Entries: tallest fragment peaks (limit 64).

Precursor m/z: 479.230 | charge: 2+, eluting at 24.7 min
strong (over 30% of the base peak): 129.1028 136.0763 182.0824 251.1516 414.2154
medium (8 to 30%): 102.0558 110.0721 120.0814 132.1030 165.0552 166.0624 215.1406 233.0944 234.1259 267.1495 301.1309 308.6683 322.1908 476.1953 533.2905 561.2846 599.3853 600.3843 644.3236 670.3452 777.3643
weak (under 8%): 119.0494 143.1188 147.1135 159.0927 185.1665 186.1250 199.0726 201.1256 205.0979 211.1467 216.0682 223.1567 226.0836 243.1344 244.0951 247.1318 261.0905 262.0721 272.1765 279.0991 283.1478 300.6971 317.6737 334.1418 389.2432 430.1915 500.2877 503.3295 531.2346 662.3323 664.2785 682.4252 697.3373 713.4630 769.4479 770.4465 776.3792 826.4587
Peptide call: IHYFTNY, 0.95
Modified residues: none
Monoisotopic mass: 956.4392 Da
Explained intensity: 50%
Bonds covered: 5 of 6
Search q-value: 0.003
Observed mass: 956.445 Da
Termini: one end was not made by the enzyme
Stretches of unproven order: I1-H2
Annotated peaks: y1 at 182.0824, b2 at 251.1516, b3 at 414.2154, b4 at 561.2846, b5 at 662.3323, b6 at 776.3792, y2-17 at 279.0991, b5-18 at 644.3236, a2 at 223.1567, a4 at 533.2905, internal HY at 301.1309, imm. H at 110.0721, imm. F at 120.0814, imm. Y at 136.0763

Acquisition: Sample from Desulfofundulus sp. TPOSR. Recorded for this sample: strain: TPOSR (DSM 110707); genome: GCF_011393055.1; material: cells; time: mid-exponential phase. Digestion: trypsin. Instrument: Orbitrap Exploris 480; fragmentation: HCD.